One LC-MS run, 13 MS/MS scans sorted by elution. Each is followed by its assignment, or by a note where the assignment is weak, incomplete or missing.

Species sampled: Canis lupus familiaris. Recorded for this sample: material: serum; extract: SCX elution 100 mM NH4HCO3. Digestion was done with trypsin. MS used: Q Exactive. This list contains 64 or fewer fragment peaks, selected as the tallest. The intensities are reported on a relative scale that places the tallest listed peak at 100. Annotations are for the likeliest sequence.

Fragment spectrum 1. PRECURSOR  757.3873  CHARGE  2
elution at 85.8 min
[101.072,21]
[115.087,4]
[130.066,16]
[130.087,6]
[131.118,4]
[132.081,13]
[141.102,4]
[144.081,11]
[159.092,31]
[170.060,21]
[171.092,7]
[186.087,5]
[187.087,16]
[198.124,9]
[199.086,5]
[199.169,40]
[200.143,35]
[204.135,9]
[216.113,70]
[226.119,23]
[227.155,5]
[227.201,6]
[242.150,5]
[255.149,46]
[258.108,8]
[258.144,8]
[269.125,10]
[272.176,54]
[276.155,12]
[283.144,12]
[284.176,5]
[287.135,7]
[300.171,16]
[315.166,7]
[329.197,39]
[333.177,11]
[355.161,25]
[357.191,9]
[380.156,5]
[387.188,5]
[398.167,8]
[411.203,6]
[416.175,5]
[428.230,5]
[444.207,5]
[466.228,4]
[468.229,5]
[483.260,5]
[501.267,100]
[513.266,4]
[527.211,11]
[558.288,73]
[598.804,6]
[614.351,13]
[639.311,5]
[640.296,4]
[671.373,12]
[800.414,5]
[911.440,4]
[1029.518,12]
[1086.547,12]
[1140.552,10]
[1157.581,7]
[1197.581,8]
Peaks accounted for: 276.155 y2 +EK; 501.267 y4 +PQ; 614.351 y5 +L; 800.414 y6 +E[+57.0215]; 1029.518 y8 +TQ; 1086.547 y9 +G; 300.171 b2 +WL; 428.230 b3 +Q; 130.087 y1-NH3; 258.144 y2-H2O; 387.188 y3-NH3; 483.260 y4-H2O; 911.440 y7-NH3; 1197.581 y10-NH3; 598.804 y10-H2O++; 411.203 b3-NH3; 468.229 b4-NH3; 272.176 a2; 269.125 int QGT-H2O; 287.135 int QGT; 355.161 int PQE; 398.167 int TQE[+57.0215]-H2O; 416.175 int TQE[+57.0215]; 101.072 immonium Q; 159.092 immonium W
Suggested sequence: WLQGTQE[+57.0215]LPQEK
How sure: 55%
Other contenders: WLQGTQELPQE[+57.0215]K 15%
The peaks do not settle the modification site.
Measured neutral mass: 1512.760 Da

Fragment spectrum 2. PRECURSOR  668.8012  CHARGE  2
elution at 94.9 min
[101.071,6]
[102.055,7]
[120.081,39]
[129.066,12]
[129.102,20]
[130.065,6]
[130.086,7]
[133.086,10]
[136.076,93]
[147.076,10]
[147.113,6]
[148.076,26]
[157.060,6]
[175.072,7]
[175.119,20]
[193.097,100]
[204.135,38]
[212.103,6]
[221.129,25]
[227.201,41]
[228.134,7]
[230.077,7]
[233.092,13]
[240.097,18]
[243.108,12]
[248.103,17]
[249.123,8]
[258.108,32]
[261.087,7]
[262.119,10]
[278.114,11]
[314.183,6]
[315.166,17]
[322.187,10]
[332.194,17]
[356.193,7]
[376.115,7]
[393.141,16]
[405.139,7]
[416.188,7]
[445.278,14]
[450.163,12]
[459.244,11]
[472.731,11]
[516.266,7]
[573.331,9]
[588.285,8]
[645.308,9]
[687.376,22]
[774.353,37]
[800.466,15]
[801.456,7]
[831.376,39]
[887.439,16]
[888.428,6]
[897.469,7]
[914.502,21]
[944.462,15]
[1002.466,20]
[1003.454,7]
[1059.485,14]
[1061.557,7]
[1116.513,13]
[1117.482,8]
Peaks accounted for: 175.119 y1 +R; 322.187 y2 +F; 516.266 y3 +H[+57.0215]; 645.308 y4 +E; 774.353 y5 +E; 831.376 y6 +G; 416.188 y6++; 944.462 y7 +L; 472.731 y7++; 1059.485 y8 +D; 278.114 b2 +YN; 393.141 b3 +D; 261.087 b2-NH3; 376.115 b3-NH3; 102.055 immonium E; 120.081 immonium F; 136.076 immonium Y
Suggested sequence: YNDLGEEH[+57.0215]FR
How sure: 50%
Other contenders: YNDLGEE[+57.0215]HFR 15%; YNDLGE[+57.0215]EHFR 10%
The peaks do not settle the modification site.
Measured neutral mass: 1335.588 Da

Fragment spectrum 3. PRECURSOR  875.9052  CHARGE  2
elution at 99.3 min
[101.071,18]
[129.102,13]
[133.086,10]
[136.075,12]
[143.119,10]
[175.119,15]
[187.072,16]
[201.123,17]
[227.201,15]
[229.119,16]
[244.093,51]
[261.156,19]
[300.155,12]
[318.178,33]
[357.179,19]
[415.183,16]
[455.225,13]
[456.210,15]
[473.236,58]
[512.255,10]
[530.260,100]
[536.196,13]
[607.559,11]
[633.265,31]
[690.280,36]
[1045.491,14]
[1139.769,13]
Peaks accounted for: 261.156 y2 +NK; 473.236 y4 +PD; 633.265 y5 +C[+57.0215]; 1045.491 y8 +E[+57.0215]LL; 187.072 b2 +AD; 300.155 b3 +L; 415.183 b4 +D; 129.102 y1-H2O; 455.225 y4-H2O; 456.210 y4-NH3; 357.179 int LDQ; 101.071 immonium Q; 136.075 immonium Y
Suggested sequence: ADLDQYE[+57.0215]LLC[+57.0215]PDNK
How sure: 50%
Other contenders: ADLDQYELLC[+57.0215]PD[+57.0215]NK 15%
The peaks do not settle the modification site.
Measured neutral mass: 1749.796 Da

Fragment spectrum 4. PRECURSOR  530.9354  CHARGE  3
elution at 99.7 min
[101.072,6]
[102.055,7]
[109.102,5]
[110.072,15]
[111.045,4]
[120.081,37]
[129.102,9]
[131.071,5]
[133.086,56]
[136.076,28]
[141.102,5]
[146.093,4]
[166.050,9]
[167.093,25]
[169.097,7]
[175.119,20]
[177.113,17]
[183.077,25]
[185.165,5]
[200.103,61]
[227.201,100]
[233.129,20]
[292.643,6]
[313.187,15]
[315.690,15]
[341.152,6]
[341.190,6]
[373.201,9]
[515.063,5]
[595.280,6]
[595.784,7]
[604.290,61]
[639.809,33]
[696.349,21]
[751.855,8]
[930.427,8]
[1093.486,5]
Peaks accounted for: 175.119 y1 +R; 315.690 y4++ +LRE[+57.0215]; 373.201 y5++ +D; 604.290 y9++; 639.809 y10++ +A; 696.349 y11++ +L; 200.103 b2 +AQ; 313.187 b3 +L; 930.427 y7-NH3; 1093.486 y8-NH3; 595.280 y9-H2O++; 183.077 b2-NH3; 141.102 int AP-CO; 169.097 int AP; 101.072 immonium Q; 136.076 immonium Y; 595.784 y9-H2O++ 13C
Suggested sequence: AQLAPYSDDLRE[+57.0215]R
How sure: 65%
Other contenders: n/a
Measured neutral mass: 1589.784 Da

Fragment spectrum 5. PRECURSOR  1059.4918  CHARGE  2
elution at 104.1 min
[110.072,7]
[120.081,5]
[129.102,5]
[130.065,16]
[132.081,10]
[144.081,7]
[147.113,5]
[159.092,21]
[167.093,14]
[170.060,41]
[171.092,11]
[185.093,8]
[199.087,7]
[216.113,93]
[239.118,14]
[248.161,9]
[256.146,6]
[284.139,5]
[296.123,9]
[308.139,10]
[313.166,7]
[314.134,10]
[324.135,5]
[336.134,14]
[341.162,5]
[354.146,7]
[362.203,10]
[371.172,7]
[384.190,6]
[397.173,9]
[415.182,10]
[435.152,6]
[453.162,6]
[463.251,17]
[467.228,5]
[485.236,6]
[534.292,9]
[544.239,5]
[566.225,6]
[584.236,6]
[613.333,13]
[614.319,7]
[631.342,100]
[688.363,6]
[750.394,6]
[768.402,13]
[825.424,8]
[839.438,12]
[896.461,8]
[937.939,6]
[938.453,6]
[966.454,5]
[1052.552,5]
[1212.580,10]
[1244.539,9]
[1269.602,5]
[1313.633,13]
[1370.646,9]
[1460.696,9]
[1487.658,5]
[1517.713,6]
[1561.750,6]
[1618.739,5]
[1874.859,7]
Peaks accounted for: 147.113 y1 +K; 248.161 y2 +T; 362.203 y3 +N; 463.251 y4 +T; 534.292 y5 +A; 631.342 y6 +P; 768.402 y7 +H; 839.438 y8 +A; 1052.552 y10 +NV; 1212.580 y11 +C[+57.0215]; 1313.633 y12 +T; 1460.696 y13 +F; 1561.750 y14 +T; 966.454 y17++ +PSE[+57.0215]; 284.139 b2 +WP; 371.172 b3 +S; 129.102 y1-H2O; 613.333 y6-H2O; 614.319 y6-NH3; 750.394 y7-H2O; 256.146 a2; 185.093 int PS; 384.190 int PATN; 485.236 int PATNT; 110.072 immonium H; 120.081 immonium F; 159.092 immonium W
Suggested sequence: WPSE[+57.0215]TFTC[+57.0215]NVAHPATNTK
How sure: 40%
Other contenders: [+57.0215]-WPSETFTC[+57.0215]NVAHPATNTK 20%
The peaks do not settle the modification site.
Measured neutral mass: 2116.969 Da

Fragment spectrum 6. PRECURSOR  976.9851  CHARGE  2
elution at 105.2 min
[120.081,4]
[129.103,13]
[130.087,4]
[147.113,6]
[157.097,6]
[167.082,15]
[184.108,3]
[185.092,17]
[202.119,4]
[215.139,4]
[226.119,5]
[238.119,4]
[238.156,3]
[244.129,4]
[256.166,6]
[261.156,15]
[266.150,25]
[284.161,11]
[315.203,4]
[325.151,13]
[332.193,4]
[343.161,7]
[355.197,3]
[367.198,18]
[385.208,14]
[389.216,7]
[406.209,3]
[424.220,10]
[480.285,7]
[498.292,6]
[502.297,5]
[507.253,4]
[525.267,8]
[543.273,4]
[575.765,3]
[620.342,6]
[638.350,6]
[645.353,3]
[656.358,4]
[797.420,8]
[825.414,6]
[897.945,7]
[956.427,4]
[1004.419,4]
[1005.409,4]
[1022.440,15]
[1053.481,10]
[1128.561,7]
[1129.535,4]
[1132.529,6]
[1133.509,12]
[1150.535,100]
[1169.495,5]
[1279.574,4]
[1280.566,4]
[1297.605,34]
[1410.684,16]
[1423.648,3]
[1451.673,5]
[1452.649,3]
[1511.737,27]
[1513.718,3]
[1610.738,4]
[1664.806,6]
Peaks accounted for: 147.113 y1 +K; 261.156 y2 +N; 332.193 y3 +A; 389.216 y4 +G; 502.297 y5 +L; 956.427 y9; 1053.481 y10 +P; 1150.535 y11 +P; 575.765 y11++; 1297.605 y12 +F; 1410.684 y13 +L; 1511.737 y14 +T; 897.945 y17++ +PSV; 343.161 b4; 543.273 b6 +VT; 656.358 b7 +L; 1451.673 b14; 129.103 y1-H2O; 130.087 y1-NH3; 244.129 y2-NH3; 1132.529 y11-H2O; 1133.509 y11-NH3; 1280.566 y12-NH3; 238.119 b3-H2O; 325.151 b4-H2O; 424.220 b5-H2O; 525.267 b6-H2O; 638.350 b7-H2O; 157.097 int SP-CO; 167.082 int SP-H2O; 185.092 int SP; 215.139 int TL; 266.150 int PSV-H2O; 284.161 int PSV; 385.208 int PSVT; 498.292 int PSVTL; 120.081 immonium F
Suggested sequence: ASPSVTLFPPSSEELGANK, carrying a sodium ion in place of a proton (+21.982 Da) at an undetermined site
How sure: 90%
Other contenders: n/a
Measured neutral mass: 1951.956 Da

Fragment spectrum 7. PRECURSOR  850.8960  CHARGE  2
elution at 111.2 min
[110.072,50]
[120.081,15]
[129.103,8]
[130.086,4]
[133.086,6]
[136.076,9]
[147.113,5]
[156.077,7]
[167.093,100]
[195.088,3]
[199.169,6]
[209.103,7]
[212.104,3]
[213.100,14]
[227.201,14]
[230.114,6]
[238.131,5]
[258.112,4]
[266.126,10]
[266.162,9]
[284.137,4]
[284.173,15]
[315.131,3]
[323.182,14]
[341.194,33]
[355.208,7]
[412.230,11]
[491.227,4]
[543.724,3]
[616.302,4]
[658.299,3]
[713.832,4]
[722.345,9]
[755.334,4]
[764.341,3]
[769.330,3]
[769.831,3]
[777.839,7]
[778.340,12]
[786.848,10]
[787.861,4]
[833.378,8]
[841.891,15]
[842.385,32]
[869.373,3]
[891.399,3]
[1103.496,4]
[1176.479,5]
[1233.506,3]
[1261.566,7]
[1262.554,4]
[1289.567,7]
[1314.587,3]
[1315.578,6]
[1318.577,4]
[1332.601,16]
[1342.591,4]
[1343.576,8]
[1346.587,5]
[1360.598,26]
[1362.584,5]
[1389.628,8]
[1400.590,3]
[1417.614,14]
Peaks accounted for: 147.113 y1 +K; 341.194 y2 +H[+57.0215]; 412.230 y3 +A; 616.302 y9++; 722.345 y11++ +PD; 258.112 b2 +QE; 869.373 b7; 1176.479 b9 +C[+57.0215]F; 1289.567 b10 +L; 1360.598 b11 +A; 777.839 b12++ +H[+57.0215]; 129.103 y1-H2O; 130.086 y1-NH3; 323.182 y2-H2O; 713.832 y11-NH3++; 778.340 y12-NH3++; 1342.591 b11-H2O; 1343.576 b11-NH3; 769.330 b12-NH3++; 230.114 a2; 1261.566 a10; 1332.601 a11; 841.891 prec-H2O++; 842.385 prec-NH3++; 238.131 int AH[+57.0215]-CO; 266.126 int AH[+57.0215]; 110.072 immonium H; 120.081 immonium F; 769.831 b12-NH3++ 13C
Suggested sequence: QEPDRNEC[+57.0215]FLAH[+57.0215]K
How sure: 75%
Other contenders: n/a
Measured neutral mass: 1699.777 Da

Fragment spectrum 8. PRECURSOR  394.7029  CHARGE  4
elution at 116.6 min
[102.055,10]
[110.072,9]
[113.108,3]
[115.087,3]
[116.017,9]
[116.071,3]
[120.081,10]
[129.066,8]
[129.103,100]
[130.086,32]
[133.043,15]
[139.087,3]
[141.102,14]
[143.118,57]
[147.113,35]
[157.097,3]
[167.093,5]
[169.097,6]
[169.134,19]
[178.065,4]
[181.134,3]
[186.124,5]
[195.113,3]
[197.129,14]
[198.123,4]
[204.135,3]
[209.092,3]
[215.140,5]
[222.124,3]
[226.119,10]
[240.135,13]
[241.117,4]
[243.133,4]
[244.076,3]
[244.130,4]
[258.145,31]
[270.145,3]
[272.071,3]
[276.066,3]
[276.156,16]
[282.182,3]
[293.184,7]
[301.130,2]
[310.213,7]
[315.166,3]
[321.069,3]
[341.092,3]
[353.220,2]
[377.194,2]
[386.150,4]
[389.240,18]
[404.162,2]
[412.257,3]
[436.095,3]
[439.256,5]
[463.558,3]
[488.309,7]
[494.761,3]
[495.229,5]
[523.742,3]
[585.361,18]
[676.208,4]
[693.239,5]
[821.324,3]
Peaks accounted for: 147.113 y1 +K; 276.156 y2 +E; 389.240 y3 +L; 488.309 y4 +V; 585.361 y5 +P; 293.184 y5++; 494.761 y8++ +C[+57.0215]DK; 129.103 y1-H2O; 130.086 y1-NH3; 258.145 y2-H2O; 282.182 b2-NH3; 141.102 b2-H2O++; 143.118 a1; 310.213 int PVL; 404.162 int C[+57.0215]DK; 436.095 int C[+57.0215]C[+57.0215]D; 439.256 int PVLE; 102.055 immonium E; 133.043 immonium C(cam)
Suggested sequence: [+57.0215]-LKEC[+57.0215]C[+57.0215]DKPVLEK
How sure: 65%
Other contenders: n/a
Measured neutral mass: 1574.782 Da

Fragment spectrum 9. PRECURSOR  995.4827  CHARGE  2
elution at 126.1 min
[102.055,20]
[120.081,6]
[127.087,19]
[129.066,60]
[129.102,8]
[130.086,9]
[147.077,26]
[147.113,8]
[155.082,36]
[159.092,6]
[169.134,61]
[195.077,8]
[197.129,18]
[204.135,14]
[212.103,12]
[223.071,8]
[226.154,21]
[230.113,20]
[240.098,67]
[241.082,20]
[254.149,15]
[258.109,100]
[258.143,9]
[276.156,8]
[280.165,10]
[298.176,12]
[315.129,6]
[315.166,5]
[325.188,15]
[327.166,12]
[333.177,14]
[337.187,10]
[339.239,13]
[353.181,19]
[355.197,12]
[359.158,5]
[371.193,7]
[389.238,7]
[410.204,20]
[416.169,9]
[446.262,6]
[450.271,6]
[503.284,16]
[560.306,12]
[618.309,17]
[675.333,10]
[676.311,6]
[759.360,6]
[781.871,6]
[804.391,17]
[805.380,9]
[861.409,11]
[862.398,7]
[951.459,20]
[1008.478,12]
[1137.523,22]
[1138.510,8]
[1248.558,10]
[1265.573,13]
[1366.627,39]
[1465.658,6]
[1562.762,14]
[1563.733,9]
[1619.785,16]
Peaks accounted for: 147.113 y1 +K; 276.156 y2 +E; 389.238 y3 +L; 503.284 y4 +N; 618.309 y5 +D; 804.391 y6 +W; 951.459 y7 +F; 1137.523 y8 +E[+57.0215]; 1265.573 y9 +Q; 1366.627 y10 +T; 1562.762 y12 +PV; 1619.785 y13 +G; 258.109 b2 +EQ; 371.193 b3 +I; 129.102 y1-H2O; 130.086 y1-NH3; 258.143 y2-H2O; 1248.558 y9-NH3; 240.098 b2-H2O; 241.082 b2-NH3; 353.181 b3-H2O; 410.204 b4-H2O; 102.055 a1; 230.113 a2; 127.087 int GP-CO; 155.082 int GP; 169.134 int PV-CO; 197.129 int PV; 254.149 int GPV; 280.165 int PVT-H2O; 298.176 int PVT; 315.129 int QE[+57.0215]; 355.197 int GPVT; 120.081 immonium F; 159.092 immonium W
Suggested sequence: EQIGPVTQE[+57.0215]FWDNLEK
How sure: 35%
Other contenders: EQLGPVTQE[+57.0215]FWDNLEK 30%
The I/L forms fit the peaks equally well.
Measured neutral mass: 1988.951 Da

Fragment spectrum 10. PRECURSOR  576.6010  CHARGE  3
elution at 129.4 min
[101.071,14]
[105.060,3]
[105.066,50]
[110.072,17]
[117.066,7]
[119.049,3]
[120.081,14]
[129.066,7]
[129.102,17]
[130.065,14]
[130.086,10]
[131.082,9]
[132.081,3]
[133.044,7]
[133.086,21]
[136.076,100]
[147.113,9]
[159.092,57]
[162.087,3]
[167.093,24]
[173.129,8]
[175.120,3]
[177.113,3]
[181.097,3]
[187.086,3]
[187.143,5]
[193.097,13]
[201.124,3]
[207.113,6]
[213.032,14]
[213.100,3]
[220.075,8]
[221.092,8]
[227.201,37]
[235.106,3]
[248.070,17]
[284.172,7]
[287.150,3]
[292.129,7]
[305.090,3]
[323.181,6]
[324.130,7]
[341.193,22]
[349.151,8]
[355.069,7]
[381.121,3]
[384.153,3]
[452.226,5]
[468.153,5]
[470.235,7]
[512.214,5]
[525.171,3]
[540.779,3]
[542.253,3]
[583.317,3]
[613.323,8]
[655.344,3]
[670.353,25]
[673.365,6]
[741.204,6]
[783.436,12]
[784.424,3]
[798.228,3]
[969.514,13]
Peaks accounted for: 147.113 y1 +K; 341.193 y2 +H[+57.0215]; 470.235 y3 +E; 583.317 y4 +I; 670.353 y5 +S; 783.436 y6 +L; 969.514 y7 +W; 248.070 b2 +SC[+57.0215]; 468.153 b4 +YG; 129.102 y1-H2O; 130.086 y1-NH3; 323.181 y2-H2O; 452.226 y3-H2O; 540.779 y8-NH3++; 220.075 a2; 173.129 int LS-CO; 193.097 int YG-CO; 201.124 int LS; 221.092 int YG; 292.129 int YQ; 324.130 int EH[+57.0215]; 349.151 int GYQ; 381.121 int C[+57.0215]YG; 384.153 int YGY; 512.214 int YGYQ; 101.071 immonium Q; 110.072 immonium H; 133.044 immonium C(cam); 136.076 immonium Y; 159.092 immonium W
Suggested sequence: SC[+57.0215]YGYQWLSIEH[+57.0215]K
How sure: 75%
Other contenders: n/a
Measured neutral mass: 1726.781 Da

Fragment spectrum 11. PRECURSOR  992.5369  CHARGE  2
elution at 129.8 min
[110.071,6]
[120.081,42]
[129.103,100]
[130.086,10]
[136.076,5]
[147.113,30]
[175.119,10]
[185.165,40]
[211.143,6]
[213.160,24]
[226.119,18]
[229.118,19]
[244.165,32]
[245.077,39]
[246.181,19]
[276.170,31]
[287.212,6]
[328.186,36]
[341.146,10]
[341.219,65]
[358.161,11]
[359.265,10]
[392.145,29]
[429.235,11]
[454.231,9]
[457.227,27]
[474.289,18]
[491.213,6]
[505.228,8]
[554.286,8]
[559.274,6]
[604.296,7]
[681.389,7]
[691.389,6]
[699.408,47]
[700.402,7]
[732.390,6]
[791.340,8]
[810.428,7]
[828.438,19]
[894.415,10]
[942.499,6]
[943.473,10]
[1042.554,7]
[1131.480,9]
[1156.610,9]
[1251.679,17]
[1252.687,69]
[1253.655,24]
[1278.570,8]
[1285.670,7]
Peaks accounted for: 147.113 y1 +K; 246.181 y2 +V; 359.265 y3 +L; 474.289 y4 +N[+0.9840]; 699.408 y6 +PQ; 828.438 y7 +E; 943.473 y8 +D; 1042.554 y9 +V; 1252.687 y11 +PL; 213.160 b2 +VL; 328.186 b3 +D; 457.227 b4 +E; 604.296 b5 +F; 732.390 b6 +K; 1156.610 b10; 1285.670 b11 +E; 129.103 y1-H2O; 130.086 y1-NH3; 810.428 y7-H2O; 185.165 a2; 429.235 a4; 211.143 int PL; 226.119 int PQ; 229.118 int LD; 245.077 int DE; 276.170 int FK; 341.146 int PQN[+0.9840]; 358.161 int LDE; 392.145 int DEF; 454.231 int PQN[+0.9840]L; 505.228 int LDEF; 554.286 int PLVDE; 120.081 immonium F
Suggested sequence: VLDEFKPLVDEPQN[+0.9840]LVK
How sure: 98%
Other contenders: n/a
Elemental formula: C91H146N20O29
Calculated mass: 1983.0565 Da
Explained intensity: 76%
Backbone bonds with an ion: 13 of 16
Measured neutral mass: 1983.059 Da
Order not fixed by the main ion series: V1-L2, P7-L8, P12-Q13

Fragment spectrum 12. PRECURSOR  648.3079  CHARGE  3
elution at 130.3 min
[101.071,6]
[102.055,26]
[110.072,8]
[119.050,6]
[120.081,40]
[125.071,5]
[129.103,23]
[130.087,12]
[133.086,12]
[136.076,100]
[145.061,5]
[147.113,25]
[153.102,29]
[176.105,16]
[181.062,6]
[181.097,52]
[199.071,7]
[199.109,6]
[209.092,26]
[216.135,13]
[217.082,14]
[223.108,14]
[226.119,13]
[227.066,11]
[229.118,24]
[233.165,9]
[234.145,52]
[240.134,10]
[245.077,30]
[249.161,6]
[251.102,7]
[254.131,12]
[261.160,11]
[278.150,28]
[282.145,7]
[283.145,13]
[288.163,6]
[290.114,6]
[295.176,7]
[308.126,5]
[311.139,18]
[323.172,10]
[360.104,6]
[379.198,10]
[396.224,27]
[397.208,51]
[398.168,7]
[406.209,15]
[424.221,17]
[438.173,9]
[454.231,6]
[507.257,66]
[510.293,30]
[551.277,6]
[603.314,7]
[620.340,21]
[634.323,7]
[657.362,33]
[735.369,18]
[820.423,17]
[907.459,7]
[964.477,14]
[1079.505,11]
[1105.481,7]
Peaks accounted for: 147.113 y1 +K; 234.145 y2 +S; 397.208 y3 +Y; 199.109 y3++; 510.293 y4 +L; 657.362 y5 +F; 820.423 y6 +Y; 907.459 y7 +S; 454.231 y7++; 964.477 y8 +G; 1079.505 y9 +D; 282.145 b3 +TT[-18.0106]P; 379.198 b4 +P; 507.257 b5 +Q; 620.340 b6 +L; 735.369 b7 +D; 129.103 y1-H2O; 130.087 y1-NH3; 216.135 y2-H2O; 603.314 b6-NH3; 1105.481 b11-H2O; 145.061 int GS; 153.102 int T[-18.0106]P-CO; 181.097 int T[-18.0106]P; 217.082 int DE-CO; 223.108 int SY-CO; 226.119 int PQ; 227.066 int DE-H2O; 229.118 int LD; 233.165 int FL-CO; 245.077 int DE; 251.102 int SY; 261.160 int FL; 278.150 int T[-18.0106]PP; 283.145 int YF-CO; 290.114 int GSY-H2O; 308.126 int GSY; 311.139 int YF; 323.172 int PPQ; 360.104 int DED; 398.168 int SYF; 406.209 int T[-18.0106]PPQ; 424.221 int YFL; 101.071 immonium Q; 102.055 immonium E; 120.081 immonium F; 136.076 immonium Y
Suggested sequence: TT[-18.0106]PPQLDEDGSYFLYSK
How sure: 50%
Other contenders: T[-18.0106]TPPQLDEDGSYFLYSK 25%; TTPPQLD[-18.0106]EDGSYFLYSK 5%
The peaks do not settle the modification site.
Measured neutral mass: 1941.902 Da

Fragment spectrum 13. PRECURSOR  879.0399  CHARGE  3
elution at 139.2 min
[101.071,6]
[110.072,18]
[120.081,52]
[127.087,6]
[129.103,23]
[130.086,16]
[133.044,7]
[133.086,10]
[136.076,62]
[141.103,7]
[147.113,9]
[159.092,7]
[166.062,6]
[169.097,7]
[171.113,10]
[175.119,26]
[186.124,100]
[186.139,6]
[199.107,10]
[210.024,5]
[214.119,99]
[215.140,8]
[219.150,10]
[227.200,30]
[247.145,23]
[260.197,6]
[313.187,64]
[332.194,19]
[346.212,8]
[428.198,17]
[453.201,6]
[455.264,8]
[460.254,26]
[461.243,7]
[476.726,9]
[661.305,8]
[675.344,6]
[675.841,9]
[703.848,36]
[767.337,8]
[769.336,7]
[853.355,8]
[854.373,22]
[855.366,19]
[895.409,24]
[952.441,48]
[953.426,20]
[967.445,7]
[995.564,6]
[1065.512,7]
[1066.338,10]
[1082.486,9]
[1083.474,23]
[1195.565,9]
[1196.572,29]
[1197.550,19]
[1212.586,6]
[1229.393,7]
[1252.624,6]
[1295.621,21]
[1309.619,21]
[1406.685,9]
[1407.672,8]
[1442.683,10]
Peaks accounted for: 175.119 y1 +R; 661.305 y5; 428.198 y6++ +H[+57.0215]; 952.441 y7 +P; 476.726 y7++; 1065.512 y8 +L; 1212.586 y9 +F; 1309.619 y10 +P; 1406.685 y11 +P; 703.848 y11++; 199.107 b2 +TP; 1066.338 b9; 1229.393 b10 +Y; 1195.565 y9-NH3; 171.113 a2; 455.264 int PPFL; 110.072 immonium H; 120.081 immonium F; 133.044 immonium C(cam); 136.076 immonium Y
Suggested sequence: TPTC[+57.0215]DESC[+57.0215]DYPPFLPH[+57.0215]GYHER
How sure: 45%
Other contenders: TPTC[+57.0215]DESC[+57.0215]DYPPFLPHGYH[+57.0215]ER 20%; TPTC[+57.0215]DESC[+57.0215]DYPPFLPHGYHE[+57.0215]R 5%
The peaks do not settle the modification site.
Measured neutral mass: 2634.098 Da